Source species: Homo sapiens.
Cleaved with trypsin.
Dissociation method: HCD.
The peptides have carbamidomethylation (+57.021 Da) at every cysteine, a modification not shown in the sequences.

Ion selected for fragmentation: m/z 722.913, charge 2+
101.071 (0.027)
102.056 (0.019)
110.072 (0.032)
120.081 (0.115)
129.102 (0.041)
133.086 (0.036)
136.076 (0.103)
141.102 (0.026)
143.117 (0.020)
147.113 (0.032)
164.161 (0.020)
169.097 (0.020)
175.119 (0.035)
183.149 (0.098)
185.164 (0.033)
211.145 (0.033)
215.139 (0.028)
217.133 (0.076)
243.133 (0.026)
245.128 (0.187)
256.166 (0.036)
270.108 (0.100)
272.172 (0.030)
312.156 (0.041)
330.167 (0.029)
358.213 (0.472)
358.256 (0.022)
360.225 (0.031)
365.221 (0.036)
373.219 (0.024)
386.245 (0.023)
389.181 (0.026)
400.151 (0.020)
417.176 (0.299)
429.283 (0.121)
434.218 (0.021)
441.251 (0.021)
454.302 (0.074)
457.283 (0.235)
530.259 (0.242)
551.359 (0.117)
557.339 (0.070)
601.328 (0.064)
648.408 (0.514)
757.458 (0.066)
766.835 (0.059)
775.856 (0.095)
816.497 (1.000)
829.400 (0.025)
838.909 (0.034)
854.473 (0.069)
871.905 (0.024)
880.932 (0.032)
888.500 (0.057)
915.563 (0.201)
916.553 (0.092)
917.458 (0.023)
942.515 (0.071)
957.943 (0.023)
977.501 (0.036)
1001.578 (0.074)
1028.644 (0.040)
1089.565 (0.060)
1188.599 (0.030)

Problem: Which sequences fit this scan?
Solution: {"[+43.0058]-EPFLVPAPPPPLK": "confident"}

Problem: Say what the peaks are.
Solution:
- 147.113: y1
- 454.302: y4
- 551.359: y5
- 648.408: y6
- 360.225: y7 2+
- 816.497: y8
- 915.563: y9
- 1028.644: y10
- 270.108: b2
- 417.176: b3
- 530.259: b4
- 129.102: y1-H2O
- 389.181: a3
- 141.102: int PA-CO
- 169.097: int PA
- 183.149: int PL-CO
- 211.145: int PL
- 217.133: int PF-CO
- 245.128: int PF
- 358.213: int PFL
- 365.221: int VPAP
- 457.283: int PFLV
- 102.056: imm E
- 120.081: imm F

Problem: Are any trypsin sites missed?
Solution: None were missed.

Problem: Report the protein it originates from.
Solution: 7SK snRNA methylphosphate capping enzyme (MEPCE, Q7L2J0), residues 9 to 21.

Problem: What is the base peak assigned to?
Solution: The signal at m/z 816.497 is annotated y8: the last 8 residues (PAPPPPLK), charge 1+.

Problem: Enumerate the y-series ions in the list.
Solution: y1, y4, y5, y6, y7, y8, y9 and y10.